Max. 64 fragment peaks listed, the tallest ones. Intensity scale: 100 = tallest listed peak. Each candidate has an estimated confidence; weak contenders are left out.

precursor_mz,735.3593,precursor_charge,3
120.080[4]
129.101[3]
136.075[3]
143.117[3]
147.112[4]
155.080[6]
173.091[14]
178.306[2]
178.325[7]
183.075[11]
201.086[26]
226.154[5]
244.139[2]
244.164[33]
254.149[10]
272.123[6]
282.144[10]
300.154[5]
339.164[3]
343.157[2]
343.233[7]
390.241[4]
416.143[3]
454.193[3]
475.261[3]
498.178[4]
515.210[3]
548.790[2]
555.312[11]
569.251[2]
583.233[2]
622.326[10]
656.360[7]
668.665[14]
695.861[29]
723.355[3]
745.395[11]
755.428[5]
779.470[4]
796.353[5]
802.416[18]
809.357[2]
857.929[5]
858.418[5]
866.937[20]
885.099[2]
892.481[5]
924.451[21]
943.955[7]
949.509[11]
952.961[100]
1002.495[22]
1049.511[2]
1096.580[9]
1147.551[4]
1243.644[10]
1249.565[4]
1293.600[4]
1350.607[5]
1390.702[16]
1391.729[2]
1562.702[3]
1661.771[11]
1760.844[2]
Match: EAVGDENVFFFGHVTPDVPK
Certainty: 99%
Other contenders: none close
Modified residues: none; Molecular formula: C102H146N24O31; Intensity explained: 83%; Measured neutral mass: 2203.056 Da; Cleavage: one end was not made by the enzyme; Stretches of unproven order: E1-A2, P16-D17
Ion assignments:
120.080[4] (imm. F)
129.101[3] (y1-H2O)
136.075[3] (n/a)
143.117[3] (n/a)
147.112[4] (y1)
155.080[6] (n/a)
173.091[14] (a2)
178.306[2] (n/a)
178.325[7] (n/a)
183.075[11] (b2-H2O)
201.086[26] (b2)
226.154[5] (y2-H2O)
244.139[2] (n/a)
244.164[33] (y2)
254.149[10] (n/a)
272.123[6] (VGD internal)
282.144[10] (b3-H2O)
300.154[5] (b3)
339.164[3] (b4-H2O)
343.157[2] (n/a)
343.233[7] (y3)
390.241[4] (n/a)
416.143[3] (GDEN internal)
454.193[3] (b5-H2O)
475.261[3] (y9(2+))
498.178[4] (n/a)
515.210[3] (n/a)
548.790[2] (y10(2+))
555.312[11] (y5)
569.251[2] (n/a)
583.233[2] (b6-H2O)
622.326[10] (y11(2+))
656.360[7] (y6)
668.665[14] (y18(3+))
695.861[29] (y12(2+))
723.355[3] (n/a)
745.395[11] (y13(2+))
755.428[5] (y7)
779.470[4] (n/a)
796.353[5] (b8-H2O)
802.416[18] (y14(2+))
809.357[2] (n/a)
857.929[5] (y15-H2O(2+))
858.418[5] (y15-NH3(2+))
866.937[20] (y15(2+))
885.099[2] (n/a)
892.481[5] (y8)
924.451[21] (y16(2+))
943.955[7] (y17-H2O(2+))
949.509[11] (y9)
952.961[100] (y17(2+))
1002.495[22] (y18(2+))
1049.511[2] (n/a)
1096.580[9] (y10)
1147.551[4] (n/a)
1243.644[10] (y11)
1249.565[4] (n/a)
1293.600[4] (n/a)
1350.607[5] (n/a)
1390.702[16] (y12)
1391.729[2] (n/a)
1562.702[3] (n/a)
1661.771[11] (n/a)
1760.844[2] (n/a)

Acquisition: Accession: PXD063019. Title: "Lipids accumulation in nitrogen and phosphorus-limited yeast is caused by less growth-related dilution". Organisms in this study: Yarrowia lipolytica and Rhodotorula toruloides. Experimental condition: strain: IFO0880; material: cells; method: label-free data-dependent acquisition, Orbitrap Fusion Lumos. Protease: trypsin. Precursors were fragmented using HCD.